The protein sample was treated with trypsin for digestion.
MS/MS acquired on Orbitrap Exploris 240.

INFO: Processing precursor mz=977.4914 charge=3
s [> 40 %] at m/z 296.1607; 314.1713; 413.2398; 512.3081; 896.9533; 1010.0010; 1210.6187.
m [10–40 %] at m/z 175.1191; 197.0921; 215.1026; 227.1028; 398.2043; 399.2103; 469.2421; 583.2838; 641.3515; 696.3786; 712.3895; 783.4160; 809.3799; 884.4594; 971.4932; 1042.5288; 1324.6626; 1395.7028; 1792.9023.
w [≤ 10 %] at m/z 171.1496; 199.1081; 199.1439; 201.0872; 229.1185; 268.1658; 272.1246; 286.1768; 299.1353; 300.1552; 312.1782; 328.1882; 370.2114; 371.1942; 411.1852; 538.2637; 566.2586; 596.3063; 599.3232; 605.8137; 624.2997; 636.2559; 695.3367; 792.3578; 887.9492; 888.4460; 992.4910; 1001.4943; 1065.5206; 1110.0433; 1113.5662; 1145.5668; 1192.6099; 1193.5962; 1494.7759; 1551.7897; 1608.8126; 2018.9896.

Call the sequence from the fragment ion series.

Charge 3+ and m/z 977.4914 put the neutral mass of the precursor at 2929.452 Da.

y series from the C-terminal end, starting value H2O + H+ (19.018):
y1 175.1191: +156.1013 = R
y2 312.1782: +137.0591 = H
y3 399.2103: +87.0321 = S
y5 599.3232: +200.1129 = a gap that may be L/I + S, or T + V (this step gives no order)
y6 696.3786: +97.0554 = P
y8 884.4594: +188.0808 = a gap that may be G + M, or S + T (this step gives no order)
y9 971.4932: +87.0338 = S
y10 1042.5288: +71.0356 = A
y11 1113.5662: +71.0374 = A
y12 1210.6187: +97.0525 = P
y13 1324.6626: +114.0439 = N
y14 1395.7028: +71.0402 = A
y15 1494.7759: +99.0731 = V
y16 1551.7897: +57.0138 = G
y17 1608.8126: +57.0229 = G
y19 1792.9023: +184.0897 = a gap that may be P + S (this step gives no order)
y21 2018.9896: +226.0873 = a gap that may be E + P (this step gives no order)
From the final y ion to the whole peptide (MH+): 911.47 = a gap, left open

b series, N-terminal end first, starting from the mass of a proton (1.007):
b2 215.1026: +214.0953 = a gap that may be D + V (this step gives no order)
b3 314.1713: +99.0687 = V
b4 413.2398: +99.0685 = V
b5 512.3081: +99.0683 = V
b6 641.3515: +129.0434 = E
b7 712.3895: +71.0380 = A

Given the precursor mass, the b ion at 712.3895 and the y ion at 2018.9896 break bonds that are 200.09 apart: a gap that may be A + E (this step gives no order)

Together the steps give [214.0953]VVVEA[200.09][226.0873][184.0897]GGVANPAAS[188.0808]P[200.1129]SHR, with each open stretch written as its mass.

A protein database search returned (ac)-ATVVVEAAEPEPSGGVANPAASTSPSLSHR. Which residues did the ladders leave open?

- (ac)-AT: calculated 214.095, observed 214.0953
- AE: calculated 200.080, observed 200.09
- PE: calculated 226.095, observed 226.0873
- PS: calculated 184.085, observed 184.0897
- TS: calculated 188.080, observed 188.0808
- SL: calculated 200.116, observed 200.1129
The peptide's calculated mass is 2929.442 Da.

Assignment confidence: confident, 99%
Peak assignments:
| m/z | ion |
|---|---|
| 413.2398 | b4 |
| 314.1713 | b3 |
| 1210.6187 | y12 |
| 512.3081 | b5 |
| 296.1607 | b3-H2O |
| 1010.0010 | y21 2+ |
| 896.9533 | y19 2+ |
| 641.3515 | b6 |
| 696.3786 | y6 |
| 971.4932 | y9 |
| 1395.7028 | y14 |
| 1324.6626 | y13 |
| 712.3895 | b7 |
| 215.1026 | b2 |
| 1042.5288 | y10 |
| 227.1028 | internal EP |
| 175.1191 | y1 |
| 1792.9023 | y19 |
| 399.2103 | y3 |
| 398.2043 | internal PSGGV |
| 884.4594 | y8 |
| 469.2421 | internal PSGGVA |
| 197.0921 | b2-H2O |
| 286.1768 | a3 |
| 1113.5662 | y11 |
| 199.1081 | internal EP-CO |
| 1001.4943 | y21-NH3 2+ |
| 299.1353 | internal PSGG |
| 1065.5206 | y22-H2O 2+ |
| 888.4460 | y19-NH3 2+ |
| 1551.7897 | y16 |
| 1608.8126 | y17 |
| 201.0872 | internal EA |
| 1193.5962 | y12-NH3 |
| 199.1439 | internal VV |
| 605.8137 | y12 2+ |
| 328.1882 | internal VVE |
| 312.1782 | y2 |
| 300.1552 | internal VEA |
| 272.1246 | internal EAA |
| 229.1185 | internal VE |
| 1192.6099 | y12-H2O |
| 371.1942 | internal VEAA |
| 1494.7759 | y15 |
| 1110.0433 | y23 2+ |
| 411.1852 | internal PEPS |
| 171.1496 | internal VV-CO |
| 1145.5668 | y24 2+ |
| 887.9492 | y19-H2O 2+ |
| 599.3232 | y5 |
| 2018.9896 | y21 |